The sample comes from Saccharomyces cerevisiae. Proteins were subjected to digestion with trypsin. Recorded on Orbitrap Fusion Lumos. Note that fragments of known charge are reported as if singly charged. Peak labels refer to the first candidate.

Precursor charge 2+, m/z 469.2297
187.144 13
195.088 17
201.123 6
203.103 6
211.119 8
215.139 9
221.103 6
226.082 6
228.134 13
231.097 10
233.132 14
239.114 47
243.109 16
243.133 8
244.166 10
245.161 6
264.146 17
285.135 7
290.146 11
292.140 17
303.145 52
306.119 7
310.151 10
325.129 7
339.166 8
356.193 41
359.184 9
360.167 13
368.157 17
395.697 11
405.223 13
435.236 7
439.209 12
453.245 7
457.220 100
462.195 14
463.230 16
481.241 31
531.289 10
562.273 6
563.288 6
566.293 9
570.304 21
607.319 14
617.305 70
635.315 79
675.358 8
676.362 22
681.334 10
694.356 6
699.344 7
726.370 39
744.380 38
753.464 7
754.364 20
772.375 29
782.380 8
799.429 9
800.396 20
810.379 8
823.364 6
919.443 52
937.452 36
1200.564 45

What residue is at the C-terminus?
Phenylalanine, i.e. F.

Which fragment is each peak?
y2 303.145
y3 360.167
y4 457.220
y5 570.304
y6 699.344
y7 800.396
b2 239.114
b3 368.157
b4 481.241
b6 635.315
b7 772.375
y2-H2O 285.135
y4-H2O 439.209
y6-H2O 681.334
y7-H2O 782.380
b2-H2O 221.103
b4-H2O 463.230
b6-H2O 617.305
b7-H2O 754.364
a2 211.119
a4 453.245
a6 607.319
a7 744.380
parent 937.452
internal GH 195.088
internal TE-CO 203.103
internal EL-CO 215.139
internal TE 231.097
internal EL 243.133
internal PGH 292.140
internal LPGH 405.223

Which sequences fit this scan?
HTELPGHF
Conf.: 0.99